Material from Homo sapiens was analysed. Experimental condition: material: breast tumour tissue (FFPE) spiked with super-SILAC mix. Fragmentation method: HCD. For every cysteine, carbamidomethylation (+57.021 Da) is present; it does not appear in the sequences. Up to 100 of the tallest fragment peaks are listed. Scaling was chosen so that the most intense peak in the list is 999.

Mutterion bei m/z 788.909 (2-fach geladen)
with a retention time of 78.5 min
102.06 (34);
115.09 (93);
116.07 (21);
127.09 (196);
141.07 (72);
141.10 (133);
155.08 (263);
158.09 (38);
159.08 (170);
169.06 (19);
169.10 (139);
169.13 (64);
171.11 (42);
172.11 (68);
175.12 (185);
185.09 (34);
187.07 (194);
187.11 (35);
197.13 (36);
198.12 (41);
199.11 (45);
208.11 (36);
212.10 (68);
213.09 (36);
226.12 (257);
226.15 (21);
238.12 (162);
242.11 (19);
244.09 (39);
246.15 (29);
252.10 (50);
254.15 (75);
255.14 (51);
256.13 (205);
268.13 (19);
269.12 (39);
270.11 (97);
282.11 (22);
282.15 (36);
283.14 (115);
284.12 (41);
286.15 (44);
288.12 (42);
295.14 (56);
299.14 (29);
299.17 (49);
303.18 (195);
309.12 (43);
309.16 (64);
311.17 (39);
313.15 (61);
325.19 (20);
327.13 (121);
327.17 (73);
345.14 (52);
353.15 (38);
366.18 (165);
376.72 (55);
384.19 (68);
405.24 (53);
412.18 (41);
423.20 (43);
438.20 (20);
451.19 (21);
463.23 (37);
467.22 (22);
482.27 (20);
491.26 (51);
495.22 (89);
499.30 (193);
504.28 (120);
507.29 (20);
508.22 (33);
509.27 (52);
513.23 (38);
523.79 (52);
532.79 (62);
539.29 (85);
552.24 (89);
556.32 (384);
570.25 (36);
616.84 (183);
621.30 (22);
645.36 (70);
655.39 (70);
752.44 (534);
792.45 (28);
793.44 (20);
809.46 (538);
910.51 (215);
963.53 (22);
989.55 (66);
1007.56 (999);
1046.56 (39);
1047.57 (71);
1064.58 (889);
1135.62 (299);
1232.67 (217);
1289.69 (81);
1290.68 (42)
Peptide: GETGPAGPTGPVGPVGAR - 99%
PTMs: none
Chemical formula: C67H109N21O23
Share of listed intensity explained: 81%
Cleavages seen: 15 of 17
Residues the ladder does not order: G1-E2, P14-V15
Fragment assignments:
102.06	imm E
127.09	GP-CO internal
141.10	PA-CO internal
155.08	GP internal
158.09	y1-NH3
159.08	a2
169.06	b2-H2O
169.10	PA internal
169.13	PV-CO internal
171.11	PT-CO internal
175.12	y1
187.07	b2
197.13	PV internal
199.11	PT internal
226.12	GPA internal
238.12	TGP-H2O internal
246.15	y2
254.15	GPV internal
256.13	TGP internal
270.11	b3-H2O
283.14	GPAG internal
286.15	y3-NH3
288.12	b3
303.18	y3
311.17	GPVG internal
313.15	GPTG internal
325.19	PVGA internal
327.13	b4-H2O
327.17	TGPA internal
345.14	b4
405.24	y9++
482.27	y5-NH3
495.22	b6-H2O
499.30	y5
504.28	y11++
507.29	PVGPVG internal
509.27	PTGPVG internal
513.23	b6
523.79	y12-H2O++
532.79	y12++
539.29	y6-NH3
552.24	b7-H2O
556.32	y6
570.25	b7
616.84	y14++
655.39	y7
752.44	y8
809.46	y9
910.51	y10
989.55	y11-H2O
1007.56	y11
1064.58	y12
1135.62	y13
1232.67	y14
1289.69	y15